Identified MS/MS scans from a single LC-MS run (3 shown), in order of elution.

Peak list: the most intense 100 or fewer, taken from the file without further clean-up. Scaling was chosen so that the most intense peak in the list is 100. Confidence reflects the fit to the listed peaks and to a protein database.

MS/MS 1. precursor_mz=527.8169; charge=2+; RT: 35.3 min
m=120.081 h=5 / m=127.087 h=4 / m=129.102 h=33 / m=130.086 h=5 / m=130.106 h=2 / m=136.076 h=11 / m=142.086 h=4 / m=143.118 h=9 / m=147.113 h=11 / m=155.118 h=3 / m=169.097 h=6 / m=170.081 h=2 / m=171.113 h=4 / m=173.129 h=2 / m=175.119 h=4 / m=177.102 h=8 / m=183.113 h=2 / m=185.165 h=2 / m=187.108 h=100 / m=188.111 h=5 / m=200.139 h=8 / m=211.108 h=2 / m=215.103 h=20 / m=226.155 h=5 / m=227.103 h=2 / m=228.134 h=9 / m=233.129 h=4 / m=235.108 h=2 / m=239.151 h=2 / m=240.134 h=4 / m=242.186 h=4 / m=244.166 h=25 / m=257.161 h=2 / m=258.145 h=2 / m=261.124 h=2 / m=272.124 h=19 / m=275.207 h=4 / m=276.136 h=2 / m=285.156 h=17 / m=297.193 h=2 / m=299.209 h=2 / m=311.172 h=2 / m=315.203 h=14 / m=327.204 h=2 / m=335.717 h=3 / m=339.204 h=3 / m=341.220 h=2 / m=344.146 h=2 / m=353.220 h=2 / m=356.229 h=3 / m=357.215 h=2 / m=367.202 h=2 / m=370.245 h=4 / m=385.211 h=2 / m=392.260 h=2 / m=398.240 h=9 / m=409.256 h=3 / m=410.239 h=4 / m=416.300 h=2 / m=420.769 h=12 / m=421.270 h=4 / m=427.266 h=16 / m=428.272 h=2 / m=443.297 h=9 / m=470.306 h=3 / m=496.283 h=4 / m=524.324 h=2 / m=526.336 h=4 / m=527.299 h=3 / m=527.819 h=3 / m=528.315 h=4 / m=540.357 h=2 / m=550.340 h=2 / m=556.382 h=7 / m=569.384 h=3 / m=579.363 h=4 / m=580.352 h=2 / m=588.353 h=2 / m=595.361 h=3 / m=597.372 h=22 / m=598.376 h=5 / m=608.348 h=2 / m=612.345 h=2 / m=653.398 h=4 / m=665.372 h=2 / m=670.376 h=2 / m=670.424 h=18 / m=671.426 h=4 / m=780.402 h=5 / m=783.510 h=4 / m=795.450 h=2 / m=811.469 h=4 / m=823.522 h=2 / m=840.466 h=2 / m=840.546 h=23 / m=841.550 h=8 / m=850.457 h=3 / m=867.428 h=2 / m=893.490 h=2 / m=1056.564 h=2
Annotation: 129.102 y1-H2O; 130.086 y1-NH3; 130.106 y1-H2O 13C; 143.118 internal GL-CO; 147.113 y1; 169.097 internal AP; 171.113 internal GL; 187.108 a2; 188.111 a2 13C; 200.139 internal KA; 215.103 b2; 226.155 y2-H2O; 228.134 internal LN; 242.186 internal LK; 244.166 y2; 272.124 b3; 285.156 internal GLN; 297.193 y3-H2O; 315.203 y3; 327.204 y6-NH3++; 335.717 y6++; 341.220 internal LNL; 356.229 internal NLK; 357.215 a4; 367.202 b4-H2O; 385.211 b4; 392.260 y7++; 398.240 internal GLNL; 420.769 y8++; 421.270 y8++ 13C; 427.266 internal NLKA; 428.272 internal NLKA 13C; 443.297 y4; 470.306 y9++; 527.819 precursor++; 556.382 y5; 653.398 y6-NH3; 670.424 y6; 671.426 y6 13C; 783.510 y7; 811.469 b8
Best candidate: DVGLNLKAPK - confident, 99%
Theoretical neutral mass: 1053.6182 Da | Backbone bonds with an ion: 9 of 9 | Order taken from the database: none

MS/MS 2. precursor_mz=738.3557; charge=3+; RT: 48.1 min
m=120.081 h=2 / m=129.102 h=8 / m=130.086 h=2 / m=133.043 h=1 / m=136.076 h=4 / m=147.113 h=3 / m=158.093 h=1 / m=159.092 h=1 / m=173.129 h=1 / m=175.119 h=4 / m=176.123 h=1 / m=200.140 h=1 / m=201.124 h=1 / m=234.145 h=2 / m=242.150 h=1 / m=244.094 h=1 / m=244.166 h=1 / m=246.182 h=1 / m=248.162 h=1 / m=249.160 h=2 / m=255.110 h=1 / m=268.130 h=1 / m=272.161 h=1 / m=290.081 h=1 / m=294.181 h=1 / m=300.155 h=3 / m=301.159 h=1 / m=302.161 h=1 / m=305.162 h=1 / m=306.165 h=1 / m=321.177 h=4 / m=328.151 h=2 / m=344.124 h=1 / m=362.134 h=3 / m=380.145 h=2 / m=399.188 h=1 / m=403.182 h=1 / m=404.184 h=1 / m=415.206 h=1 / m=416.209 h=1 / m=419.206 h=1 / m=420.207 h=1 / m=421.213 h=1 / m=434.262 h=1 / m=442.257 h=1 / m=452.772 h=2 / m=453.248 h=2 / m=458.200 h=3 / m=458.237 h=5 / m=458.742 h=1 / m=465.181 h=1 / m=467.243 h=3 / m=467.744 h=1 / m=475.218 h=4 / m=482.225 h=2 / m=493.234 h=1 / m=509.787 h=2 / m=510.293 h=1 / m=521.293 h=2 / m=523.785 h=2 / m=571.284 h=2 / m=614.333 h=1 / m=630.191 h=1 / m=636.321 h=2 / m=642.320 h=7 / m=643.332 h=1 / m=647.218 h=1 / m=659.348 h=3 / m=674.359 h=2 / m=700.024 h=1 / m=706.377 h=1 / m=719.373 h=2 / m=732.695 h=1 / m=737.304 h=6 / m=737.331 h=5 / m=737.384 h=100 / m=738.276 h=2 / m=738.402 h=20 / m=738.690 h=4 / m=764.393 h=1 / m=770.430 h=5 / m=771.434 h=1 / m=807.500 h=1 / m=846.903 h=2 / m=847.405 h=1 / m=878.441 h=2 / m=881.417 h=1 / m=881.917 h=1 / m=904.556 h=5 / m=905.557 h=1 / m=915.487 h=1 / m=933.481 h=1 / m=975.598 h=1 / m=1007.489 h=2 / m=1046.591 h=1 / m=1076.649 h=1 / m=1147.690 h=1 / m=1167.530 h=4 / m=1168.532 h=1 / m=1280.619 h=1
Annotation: 129.102 y1-H2O; 130.086 y1-NH3; 133.043 imm(C(cam)); 136.076 imm(Y); 147.113 y1; 234.145 y2; 255.110 b2-NH3; 300.155 internal ADL; 301.159 internal ADL 13C; 321.177 y3; 403.182 internal DSIS; 434.262 y4; 458.200 b4; 458.237 b8-H2O++; 458.742 b8-H2O++ 13C; 467.243 b8++; 467.744 b8++ 13C; 521.293 y5; 523.785 b9++; 571.284 b5; 636.321 y6; 642.320 b6; 878.441 y15++; 933.481 b8
Best candidate: DRADLAKYIC[Carbamidomethyl]ENQDSISSK - confident, 99%
Theoretical neutral mass: 2212.0430 Da | Backbone bonds with an ion: 11 of 18 | Order taken from the database: D1-D4, K7-Y8, C10-Q13

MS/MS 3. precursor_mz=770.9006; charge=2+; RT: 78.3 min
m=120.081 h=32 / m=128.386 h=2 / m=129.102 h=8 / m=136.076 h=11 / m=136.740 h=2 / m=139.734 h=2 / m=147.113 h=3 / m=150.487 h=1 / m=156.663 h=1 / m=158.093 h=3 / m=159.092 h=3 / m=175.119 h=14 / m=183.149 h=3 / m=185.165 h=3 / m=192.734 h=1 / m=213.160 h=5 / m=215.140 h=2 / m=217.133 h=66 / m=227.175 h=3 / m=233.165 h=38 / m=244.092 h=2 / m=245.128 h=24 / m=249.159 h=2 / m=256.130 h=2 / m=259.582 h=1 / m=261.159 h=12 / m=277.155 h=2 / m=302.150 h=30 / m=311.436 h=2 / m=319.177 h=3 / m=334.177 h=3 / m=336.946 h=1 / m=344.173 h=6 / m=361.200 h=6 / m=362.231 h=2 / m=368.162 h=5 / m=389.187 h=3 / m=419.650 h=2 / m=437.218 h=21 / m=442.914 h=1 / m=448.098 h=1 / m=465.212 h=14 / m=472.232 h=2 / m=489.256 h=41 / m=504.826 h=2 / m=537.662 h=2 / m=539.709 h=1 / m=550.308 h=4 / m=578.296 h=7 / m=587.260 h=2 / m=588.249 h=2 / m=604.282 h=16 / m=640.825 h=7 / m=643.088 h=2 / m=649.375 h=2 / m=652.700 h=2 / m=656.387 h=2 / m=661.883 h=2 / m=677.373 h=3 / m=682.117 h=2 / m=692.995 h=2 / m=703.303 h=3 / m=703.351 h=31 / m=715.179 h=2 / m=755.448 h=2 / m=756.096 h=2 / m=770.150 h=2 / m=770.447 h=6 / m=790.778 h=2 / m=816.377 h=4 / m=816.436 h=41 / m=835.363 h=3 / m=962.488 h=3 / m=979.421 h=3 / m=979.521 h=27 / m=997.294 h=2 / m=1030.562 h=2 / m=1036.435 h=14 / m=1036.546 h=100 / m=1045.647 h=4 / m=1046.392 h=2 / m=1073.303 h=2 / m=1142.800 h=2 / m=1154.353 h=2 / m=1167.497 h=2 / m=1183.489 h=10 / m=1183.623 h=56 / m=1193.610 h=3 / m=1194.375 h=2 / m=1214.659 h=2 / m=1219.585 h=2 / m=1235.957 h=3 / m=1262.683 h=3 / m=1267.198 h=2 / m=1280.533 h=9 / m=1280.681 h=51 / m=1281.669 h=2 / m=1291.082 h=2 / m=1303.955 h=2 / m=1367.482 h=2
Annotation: 120.081 imm(F); 136.076 imm(Y); 158.093 y1-NH3; 159.092 imm(W); 175.119 y1; 233.165 a2; 261.159 b2; 302.150 internal PFG; 334.177 internal GYL; 344.173 y2-NH3; 361.200 y2; 368.162 internal FGY; 465.212 internal PFGY; 472.232 y3-NH3; 489.256 y3; 578.296 internal PFGYL; 587.260 y4-NH3; 604.282 y4; 640.825 y10++; 703.351 y5; 816.436 y6
Best candidate: FLPFGYLVDQWR - confident, 99%
Theoretical neutral mass: 1539.7874 Da | Backbone bonds with an ion: 7 of 11 | Order taken from the database: F1-L2, P3-Y6

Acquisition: The material is from Homo sapiens. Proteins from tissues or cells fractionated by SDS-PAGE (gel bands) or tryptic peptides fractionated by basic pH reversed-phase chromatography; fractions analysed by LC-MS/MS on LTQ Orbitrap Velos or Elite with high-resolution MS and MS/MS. The sample: clinical group: histologically normal; time: fetal; material: gut; extract: basic reversed-phase peptide fractionation; method: basic reversed-phase fractionation, LTQ Orbitrap Elite; fraction: 04. Fragmentation mode: HCD.